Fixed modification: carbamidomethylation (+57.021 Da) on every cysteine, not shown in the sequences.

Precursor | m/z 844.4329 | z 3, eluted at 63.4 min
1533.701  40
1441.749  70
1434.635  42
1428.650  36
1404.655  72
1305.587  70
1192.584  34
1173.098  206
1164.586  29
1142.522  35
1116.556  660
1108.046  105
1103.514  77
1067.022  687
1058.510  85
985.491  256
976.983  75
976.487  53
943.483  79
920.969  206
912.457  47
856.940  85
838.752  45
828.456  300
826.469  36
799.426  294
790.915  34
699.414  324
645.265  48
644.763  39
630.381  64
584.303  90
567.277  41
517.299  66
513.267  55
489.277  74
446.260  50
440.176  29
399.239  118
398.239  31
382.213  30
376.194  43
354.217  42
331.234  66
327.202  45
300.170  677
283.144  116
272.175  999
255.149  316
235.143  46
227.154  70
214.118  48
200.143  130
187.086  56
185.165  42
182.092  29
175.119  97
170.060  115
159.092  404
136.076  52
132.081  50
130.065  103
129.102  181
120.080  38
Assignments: 175.119 -> y1, 376.194 -> y3, 489.277 -> y4, 699.414 -> y6, 828.456 -> y7, 943.483 -> y8, 1103.514 -> y9, 1441.749 -> y12, 799.426 -> y13^2, 856.940 -> y14^2, 920.969 -> y15^2, 985.491 -> y16^2, 1067.022 -> y17^2, 1116.556 -> y18^2, 1173.098 -> y19^2, 300.170 -> b2, 399.239 -> b3, 790.915 -> y13-NH3^2, 912.457 -> y15-NH3^2, 976.487 -> y16-H2O^2, 976.983 -> y16-NH3^2, 1058.510 -> y17-NH3^2, 1108.046 -> y18-NH3^2, 1164.586 -> y19-NH3^2, 272.175 -> a2, 838.752 -> prec-NH3^3, 136.076 -> immonium Y, 159.092 -> immonium W
Proposed peptides:
#1 WLVYEQDRPLKCDEPILSNR - high, 99%
Elemental formula: C112H175N31O34S
Calculated monoisotopic mass: 2530.2638 Da
Error: +5.1 ppm
Matched intensity: 72%
Protein match: Phosphatidylethanolamine-binding protein 1 (PEBP1, P30086)
Position in protein: 122-141
Taxon: Homo sapiens
Measured neutral mass: 2530.277 Da

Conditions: This sample is of Homo sapiens origin. The sample: clinical group: histologically normal; time: fetal; material: liver; extract: basic reversed-phase peptide fractionation; method: basic reversed-phase fractionation, LTQ Orbitrap Elite; fraction: 31. MS/MS fragmentation: HCD.